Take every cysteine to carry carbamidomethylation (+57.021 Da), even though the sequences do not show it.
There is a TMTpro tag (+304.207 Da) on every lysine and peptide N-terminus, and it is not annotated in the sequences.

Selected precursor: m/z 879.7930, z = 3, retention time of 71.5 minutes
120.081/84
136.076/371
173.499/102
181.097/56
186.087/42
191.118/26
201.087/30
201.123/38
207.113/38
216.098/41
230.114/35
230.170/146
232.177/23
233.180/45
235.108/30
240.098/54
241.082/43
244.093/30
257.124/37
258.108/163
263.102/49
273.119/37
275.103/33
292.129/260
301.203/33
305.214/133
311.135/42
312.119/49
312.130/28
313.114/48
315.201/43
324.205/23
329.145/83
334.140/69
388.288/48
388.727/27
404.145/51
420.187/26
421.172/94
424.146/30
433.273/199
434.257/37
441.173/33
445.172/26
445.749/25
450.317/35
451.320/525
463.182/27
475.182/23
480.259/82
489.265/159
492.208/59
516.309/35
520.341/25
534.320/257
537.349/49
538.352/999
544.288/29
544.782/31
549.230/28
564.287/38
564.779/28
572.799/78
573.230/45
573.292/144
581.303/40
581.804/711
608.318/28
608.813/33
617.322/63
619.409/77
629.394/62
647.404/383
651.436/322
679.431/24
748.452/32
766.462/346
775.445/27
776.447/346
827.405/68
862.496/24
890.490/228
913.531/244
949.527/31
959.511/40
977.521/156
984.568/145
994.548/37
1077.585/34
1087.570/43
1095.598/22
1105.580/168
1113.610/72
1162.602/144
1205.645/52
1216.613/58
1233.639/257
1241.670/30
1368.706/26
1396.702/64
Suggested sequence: QTIENSQGAYQEAFDISK [very strong]
Chemical formula: C103[13C]14H183N25[15N]4O39
Monoisotopic mass: 2636.3579 Da
Explained intensity: 72%
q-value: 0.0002
Measured neutral mass: 2636.357 Da
Order not fixed by the main ion series: none
Fragment matches: 451.320 -> y1 +K | 538.352 -> y2 +S | 651.436 -> y3 +I | 766.462 -> y4 +D | 913.531 -> y5 +F | 984.568 -> y6 +A | 1113.610 -> y7 +E | 1241.670 -> y8 +Q | 433.273 -> b1 +Q | 534.320 -> b2 +T | 647.404 -> b3 +I | 776.447 -> b4 +E | 890.490 -> b5 +N | 977.521 -> b6 +S | 1105.580 -> b7 +Q | 1162.602 -> b8 +G | 1233.639 -> b9 +A | 1396.702 -> b10 +Y | 520.341 -> y2-H2O | 748.452 -> y4-H2O | 1095.598 -> y7-H2O | 516.309 -> b2-H2O | 629.394 -> b3-H2O | 959.511 -> b6-H2O | 1087.570 -> b7-H2O | 1216.613 -> b9-NH3 | 619.409 -> a3 | 862.496 -> a5 | 949.527 -> a6 | 1077.585 -> a7 | 1205.645 -> a9 | 1368.706 -> a10 | 186.087 -> int(QG) | 201.087 -> int(EA) | 201.123 -> int(IS) | 207.113 -> int(AY-CO) | 216.098 -> int(SQ) | 230.114 -> int(QE-CO) | 235.108 -> int(AY) | 240.098 -> int(QE-H2O) | 244.093 -> int(EN) | 257.124 -> int(QGA) | 258.108 -> int(QE) | 263.102 -> int(FD) | 273.119 -> int(SQG) | 292.129 -> int(YQ) | 311.135 -> int(QEA-H2O) | 329.145 -> int(QEA) | 334.140 -> int(AFD) | 420.187 -> int(QGAY) | 421.172 -> int(YQE) | 463.182 -> int(EAFD) | 492.208 -> int(AYQE) | 120.081 -> Imm-F | 136.076 -> Imm-Y | 305.214 -> intact tag

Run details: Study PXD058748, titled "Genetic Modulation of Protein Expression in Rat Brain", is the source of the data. The material is from Rattus norvegicus. Experimental condition: material: whole brain. The proteins had been digested by trypsin. Mass spectrometer: Orbitrap Fusion. Fragmentation method: HCD.